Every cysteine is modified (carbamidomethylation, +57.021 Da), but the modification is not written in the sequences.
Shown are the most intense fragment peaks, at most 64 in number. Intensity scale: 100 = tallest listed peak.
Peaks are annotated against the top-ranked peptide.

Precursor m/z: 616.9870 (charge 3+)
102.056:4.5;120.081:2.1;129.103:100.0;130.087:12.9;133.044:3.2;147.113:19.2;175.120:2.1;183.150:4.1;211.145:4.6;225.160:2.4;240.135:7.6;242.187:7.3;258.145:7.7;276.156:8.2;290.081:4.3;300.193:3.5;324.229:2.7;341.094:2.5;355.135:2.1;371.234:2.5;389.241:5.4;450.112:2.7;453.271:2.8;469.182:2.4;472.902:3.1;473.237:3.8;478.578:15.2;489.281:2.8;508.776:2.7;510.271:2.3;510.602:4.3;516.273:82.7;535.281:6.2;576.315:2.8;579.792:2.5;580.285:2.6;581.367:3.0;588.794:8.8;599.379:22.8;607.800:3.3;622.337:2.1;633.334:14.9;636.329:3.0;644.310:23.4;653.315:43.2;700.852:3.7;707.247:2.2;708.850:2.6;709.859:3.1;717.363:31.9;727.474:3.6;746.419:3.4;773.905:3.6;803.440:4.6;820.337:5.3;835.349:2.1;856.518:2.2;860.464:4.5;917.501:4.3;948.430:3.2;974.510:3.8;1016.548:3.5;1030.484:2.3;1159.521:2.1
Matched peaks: 102.06 is imm E, 129.10 is y1-H2O, 130.09 is y1-NH3, 133.04 is imm C(cam), 147.11 is y1, 258.15 is y2-H2O, 276.16 is y2, 300.19 is y5^2, 324.23 is int(PLL), 371.23 is y3-H2O, 389.24 is y3, 450.11 is int(ECC), 453.27 is int(PLLE), 508.78 is y8^2, 516.27 is y12^3, 579.79 is y9-H2O^2, 580.29 is y9-NH3^2, 581.37 is y5-H2O, 588.79 is y9^2, 599.38 is y5, 644.31 is y10-H2O^2, 653.32 is y10^2, 708.85 is y11-NH3^2, 717.36 is y11^2, 727.47 is y6, 773.91 is y12^2, 856.52 is y7, 1016.55 is y8
Proposed sequence: SSKLKECCEKPLLEK
Est. probability: 90%
Next best: -
Precursor mass error: -5.0 ppm; Matched intensity: 73%; Bond coverage: 11 of 14

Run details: Source organism: Homo sapiens. Experimental condition: material: macrophage secretome; strain: primary macrophages; method: LC-MS/MS, Q Exactive. Peptides were fragmented with HCD.